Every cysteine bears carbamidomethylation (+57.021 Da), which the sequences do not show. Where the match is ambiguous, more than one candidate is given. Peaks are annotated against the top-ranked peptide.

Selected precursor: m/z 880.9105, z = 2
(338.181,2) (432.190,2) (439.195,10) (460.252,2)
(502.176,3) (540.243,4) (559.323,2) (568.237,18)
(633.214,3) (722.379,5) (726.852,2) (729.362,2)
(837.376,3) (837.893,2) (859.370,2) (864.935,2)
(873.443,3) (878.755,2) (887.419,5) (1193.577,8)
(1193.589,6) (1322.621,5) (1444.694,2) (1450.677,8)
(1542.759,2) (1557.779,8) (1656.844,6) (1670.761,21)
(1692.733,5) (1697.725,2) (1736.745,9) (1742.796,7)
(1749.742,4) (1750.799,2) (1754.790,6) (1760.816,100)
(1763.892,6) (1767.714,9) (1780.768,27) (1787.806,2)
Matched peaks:
- 338.181: y2
- 722.379: y6
- 1193.577: y11
- 1322.621: y12
- 1450.677: y13
- 439.195: b3
- 568.237: b4
- 540.243: a4
- 1760.816: prec
Proposed peptide: FYQEPSGETPSSLYR
Confidence: very likely
Chemical formula: C79H113N19O27; Monoisotopic mass: 1759.8053 Da; Bond coverage: 5 of 14; Protein's organism: Mus musculus; Precursor neutral mass: 1759.806 Da

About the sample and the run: Organism(s): Mus musculus. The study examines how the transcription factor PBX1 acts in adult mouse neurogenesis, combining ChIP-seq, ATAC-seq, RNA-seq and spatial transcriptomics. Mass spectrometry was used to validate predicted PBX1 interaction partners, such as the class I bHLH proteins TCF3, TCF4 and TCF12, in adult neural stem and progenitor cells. Proteins were cut into peptides with trypsin. Instrument = timsTOF Pro 2. The peak lists were processed by MaxQuant, which moves fragments of known charge to their 1+ m/z.